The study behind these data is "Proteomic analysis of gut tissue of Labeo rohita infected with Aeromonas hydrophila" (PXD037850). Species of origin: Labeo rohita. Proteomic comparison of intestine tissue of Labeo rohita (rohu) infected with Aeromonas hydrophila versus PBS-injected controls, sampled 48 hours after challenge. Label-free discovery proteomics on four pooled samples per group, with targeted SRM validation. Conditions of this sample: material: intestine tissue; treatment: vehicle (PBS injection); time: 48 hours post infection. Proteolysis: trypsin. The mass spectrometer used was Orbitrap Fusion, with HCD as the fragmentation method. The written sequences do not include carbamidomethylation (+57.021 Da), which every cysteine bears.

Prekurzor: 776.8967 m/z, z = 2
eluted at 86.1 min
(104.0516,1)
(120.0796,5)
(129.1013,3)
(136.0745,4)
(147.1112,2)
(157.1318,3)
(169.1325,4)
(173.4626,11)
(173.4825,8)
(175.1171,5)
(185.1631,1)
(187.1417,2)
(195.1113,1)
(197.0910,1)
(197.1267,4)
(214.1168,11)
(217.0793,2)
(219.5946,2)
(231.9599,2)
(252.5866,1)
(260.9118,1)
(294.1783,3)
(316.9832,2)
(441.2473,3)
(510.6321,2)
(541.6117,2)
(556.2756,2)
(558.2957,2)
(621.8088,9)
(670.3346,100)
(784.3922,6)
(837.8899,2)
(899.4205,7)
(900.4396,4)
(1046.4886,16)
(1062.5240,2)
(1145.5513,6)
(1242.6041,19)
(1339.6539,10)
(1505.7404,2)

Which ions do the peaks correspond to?
- 175.1171: y1
- 784.3922: y6
- 899.4205: y7
- 1046.4886: y8
- 1145.5513: y9
- 1242.6041: y10
- 621.8088: y10^2
- 1339.6539: y11
- 670.3346: y11^2
- 214.1168: b2
- 197.0910: b2-NH3
- 169.1325: int PV-CO
- 195.1113: int PP
- 197.1267: int PV
- 294.1783: int PPV
- 441.2473: int PPVF
- 104.0516: imm(M)
- 120.0796: imm(F)
- 136.0745: imm(Y)

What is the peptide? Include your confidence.
VNPPVFDMTTYLR
Match probability: 0.99
Other candidates: none found

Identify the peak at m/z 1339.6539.
That's y11 at m/z 1339.6539, in other words the last 11 residues (PPVFDMTTYLR), charge 1+.

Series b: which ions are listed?
b2.

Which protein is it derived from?
Profilin (H4Q32_026774, A0ABQ8L0B9), residues 193 to 205; number of other genes with the same peptide: 1.

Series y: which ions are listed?
y1, y6, y7, y8, y9, y10 and y11.